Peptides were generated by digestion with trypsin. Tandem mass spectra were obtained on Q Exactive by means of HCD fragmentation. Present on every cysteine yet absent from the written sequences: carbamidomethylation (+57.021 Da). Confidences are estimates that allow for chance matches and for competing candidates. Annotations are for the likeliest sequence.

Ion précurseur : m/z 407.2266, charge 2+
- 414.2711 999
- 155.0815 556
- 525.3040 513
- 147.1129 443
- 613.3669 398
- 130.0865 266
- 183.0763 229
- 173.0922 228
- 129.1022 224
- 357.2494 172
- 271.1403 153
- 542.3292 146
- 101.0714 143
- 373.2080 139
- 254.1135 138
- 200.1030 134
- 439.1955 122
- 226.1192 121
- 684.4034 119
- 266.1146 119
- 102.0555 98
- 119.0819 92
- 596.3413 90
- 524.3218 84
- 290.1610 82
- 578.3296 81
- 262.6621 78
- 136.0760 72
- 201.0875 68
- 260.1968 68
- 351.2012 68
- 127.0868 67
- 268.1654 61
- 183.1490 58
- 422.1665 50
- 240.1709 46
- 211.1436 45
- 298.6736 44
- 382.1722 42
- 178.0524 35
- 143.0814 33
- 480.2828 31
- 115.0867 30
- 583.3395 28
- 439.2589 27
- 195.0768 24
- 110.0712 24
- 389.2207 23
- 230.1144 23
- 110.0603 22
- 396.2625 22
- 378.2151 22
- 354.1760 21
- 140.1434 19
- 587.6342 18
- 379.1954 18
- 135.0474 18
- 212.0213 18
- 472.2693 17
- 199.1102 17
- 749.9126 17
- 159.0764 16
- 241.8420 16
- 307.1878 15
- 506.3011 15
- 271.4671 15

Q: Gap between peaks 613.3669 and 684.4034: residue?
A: The gap comes to 71.0365. The residue that fits is alanine (A), residue mass 71.0371.

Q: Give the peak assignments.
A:
m/z 101.0714: imm Q
m/z 102.0555: a1
m/z 115.0867: int. AA-CO
m/z 127.0868: int. GP-CO
m/z 129.1022: y1-H2O
m/z 130.0865: y1-NH3
m/z 143.0814: int. AA
m/z 147.1129: y1
m/z 155.0815: int. GP
m/z 173.0922: a2
m/z 183.0763: b2-H2O
m/z 183.1490: int. PL-CO
m/z 200.1030: int. AQ
m/z 201.0875: b2
m/z 211.1436: int. PL
m/z 254.1135: b3-H2O
m/z 260.1968: y2
m/z 268.1654: int. GPL
m/z 271.1403: int. AAQ
m/z 298.6736: y6-NH3²⁺
m/z 307.1878: y6²⁺
m/z 354.1760: int. AQGP
m/z 357.2494: y3
m/z 382.1722: b4-H2O
m/z 396.2625: y4-H2O
m/z 414.2711: y4
m/z 439.1955: b5-H2O
m/z 525.3040: y5-NH3
m/z 542.3292: y5
m/z 596.3413: y6-NH3
m/z 613.3669: y6
m/z 684.4034: y7

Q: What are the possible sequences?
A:
- EAAQGPLK [firm]

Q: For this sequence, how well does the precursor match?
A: By calculation the m/z is 407.2269, which means an error of -0.7 ppm.

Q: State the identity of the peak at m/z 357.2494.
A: The ion at m/z 357.2494 is y3, corresponding to the last 3 residues (PLK), charge 1+.